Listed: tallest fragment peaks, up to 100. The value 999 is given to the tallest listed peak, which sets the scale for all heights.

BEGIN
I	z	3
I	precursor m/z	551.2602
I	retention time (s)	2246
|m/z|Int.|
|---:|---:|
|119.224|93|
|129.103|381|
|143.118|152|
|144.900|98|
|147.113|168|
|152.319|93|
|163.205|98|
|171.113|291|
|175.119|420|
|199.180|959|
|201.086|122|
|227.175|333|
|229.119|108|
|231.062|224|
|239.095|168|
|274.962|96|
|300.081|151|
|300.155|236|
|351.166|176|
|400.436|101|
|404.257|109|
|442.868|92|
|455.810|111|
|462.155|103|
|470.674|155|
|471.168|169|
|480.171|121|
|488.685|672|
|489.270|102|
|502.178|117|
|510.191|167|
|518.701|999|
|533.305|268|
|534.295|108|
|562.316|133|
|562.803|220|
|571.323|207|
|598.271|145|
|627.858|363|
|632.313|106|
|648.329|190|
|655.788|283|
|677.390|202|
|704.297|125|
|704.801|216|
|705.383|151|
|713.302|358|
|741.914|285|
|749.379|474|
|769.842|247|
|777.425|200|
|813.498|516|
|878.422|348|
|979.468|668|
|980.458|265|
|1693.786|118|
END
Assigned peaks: y1 at 175.119, y3 at 404.257, y4 at 533.305, y5 at 648.329, y6 at 749.379, y7 at 878.422, y8 at 979.468, y10++ at 598.271, y11++ at 655.788, y12++ at 713.302, y13++ at 769.842, b2 at 227.175, y12-H2O++ at 704.297, a2 at 199.180
Candidate: LLDDSQ[+0.9840]TETDETKR (95%)
Mods: deamidation on Q6
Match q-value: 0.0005
Organism: Bacillus atrophaeus
Precursor neutral mass: 1650.759 Da
Residues whose order the peaks leave open: S5-Q6, T12-K13

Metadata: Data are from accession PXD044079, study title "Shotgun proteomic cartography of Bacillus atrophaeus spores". The sample material stems from Bacillus atrophaeus ATCC 9372. Proteins were digested with trypsin. Measurements were performed with Q Exactive HF as the instrument.